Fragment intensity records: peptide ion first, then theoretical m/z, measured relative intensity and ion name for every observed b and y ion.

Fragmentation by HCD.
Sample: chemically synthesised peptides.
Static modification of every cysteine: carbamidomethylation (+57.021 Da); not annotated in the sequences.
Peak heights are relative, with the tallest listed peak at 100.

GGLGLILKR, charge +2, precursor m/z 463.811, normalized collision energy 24
175.119[18] y1,
228.134[17] b3,
265.195[2] y4^2,
285.156[29] b4,
303.214[15] y2,
321.737[9] y5^2,
350.247[71] y6^2,
398.240[27] b5,
406.789[53] y7^2,
416.298[47] y3,
435.300[20] y8^2,
511.324[15] b6,
529.382[90] y4,
624.408[3] b7,
642.466[30] y5,
699.488[100] y6,
752.503[2] b8,
812.572[2] y7

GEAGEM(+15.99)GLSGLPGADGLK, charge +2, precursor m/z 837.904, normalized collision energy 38
147.113[15] y1,
187.071[22] b2,
258.108[12] b3,
260.197[5] y2,
315.130[3] b4,
317.218[33] y3,
414.235[4] y9^2,
432.245[39] y4,
444.173[2] b5,
503.282[10] y5,
560.304[11] y6,
657.357[100] y7,
770.441[5] y8,
827.462[7] y9,
914.494[17] y10,
1027.578[1] y11,
1084.600[6] y12

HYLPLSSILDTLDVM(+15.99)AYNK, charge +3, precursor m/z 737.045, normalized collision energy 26
147.113[10] y1,
256.137[2] b4^2,
261.156[28] y2,
301.130[10] b2,
312.679[8] b5^2,
356.195[1] b6^2,
371.184[1] y6^2,
399.711[7] b7^2,
414.214[20] b3,
424.219[14] y3,
456.253[30] b8^2,
485.239[5] y8^2,
495.256[20] y4,
511.266[3] b4,
512.795[31] b9^2,
535.763[7] y9^2,
570.308[7] b10^2,
620.832[33] b11^2,
624.350[18] b5,
642.292[29] y5,
649.818[8] y11^2,
677.374[5] b12^2,
711.382[10] b6,
734.888[5] b13^2,
741.360[28] y6,
784.422[5] b14^2,
793.393[4] y14^2,
798.414[53] b7,
856.387[100] y7,
857.940[5] b15^2,
911.499[62] b8,
969.471[40] y8,
1024.583[19] b9,
1070.519[27] y9,
1139.609[14] b10,
1185.546[59] y10,
1240.657[8] b11,
1298.630[21] y11,
1353.741[1] b12,
1468.768[3] b13

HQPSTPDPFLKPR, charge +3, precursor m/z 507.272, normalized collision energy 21
266.125[34] b2,
272.172[2] y2,
379.240[100] y6^2,
400.267[3] y3,
430.698[4] b8^2,
485.279[9] y8^2,
513.351[6] y4,
535.803[1] y9^2,
551.257[5] b5,
627.846[72] y11^2,
660.419[2] y5,
691.875[4] y12^2,
757.472[5] y6,
763.337[32] b7,
969.552[2] y8

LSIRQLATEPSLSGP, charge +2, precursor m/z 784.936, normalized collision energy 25
116.071[40] y1,
173.092[32] y2,
201.123[2] b2,
260.124[32] y3,
373.208[9] y4,
460.240[2] y5,
470.309[3] b4,
506.793[7] b9^2,
555.319[5] b10^2,
557.293[75] y6,
598.367[2] b5,
598.835[21] b11^2,
655.377[20] b12^2,
684.878[5] y13^2,
686.336[11] y7,
698.893[36] b13^2,
711.451[13] b6,
727.404[30] b14^2,
782.488[14] b7,
787.383[5] y8,
858.420[5] y9,
883.536[18] b8,
1012.579[100] b9,
1196.663[12] b11,
1309.747[32] b12,
1396.779[16] b13,
1453.801[8] b14

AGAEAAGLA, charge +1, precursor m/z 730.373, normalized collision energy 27
200.103[4] b3,
260.160[1] y3,
329.146[11] b4,
331.198[4] y4,
400.183[27] b5,
402.235[8] y5,
471.220[46] b6,
528.241[35] b7,
531.277[2] y6,
641.325[100] b8

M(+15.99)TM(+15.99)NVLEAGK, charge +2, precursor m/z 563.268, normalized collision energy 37
147.113[33] y1,
204.134[68] y2,
249.090[24] b2,
275.171[100] y3,
396.126[6] b3,
404.214[58] y4,
439.226[3] y8^2,
489.750[2] y9^2,
510.169[7] b4,
517.298[80] y5,
609.237[11] b5,
616.366[26] y6,
722.321[2] b6,
730.409[42] y7,
877.445[14] y8,
978.492[4] y9

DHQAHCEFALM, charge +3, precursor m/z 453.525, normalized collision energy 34
150.058[69] y1,
253.093[20] b2,
263.142[7] y2,
295.128[3] b5^2,
375.143[18] b6^2,
381.152[5] b3,
439.664[100] b7^2,
452.189[6] b4,
513.198[45] b8^2,
548.717[11] b9^2,
589.248[10] b5,
749.278[3] b6,
878.321[12] b7,
1025.389[5] b8,
1096.427[5] b9

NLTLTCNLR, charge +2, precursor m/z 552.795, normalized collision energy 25
175.119[2] y1,
228.134[34] b2,
329.182[12] b3,
388.708[2] y6^2,
402.246[2] y3,
439.232[5] y7^2,
495.774[3] y8^2,
543.314[2] b5,
562.277[11] y4,
663.324[40] y5,
776.408[41] y6,
877.456[100] y7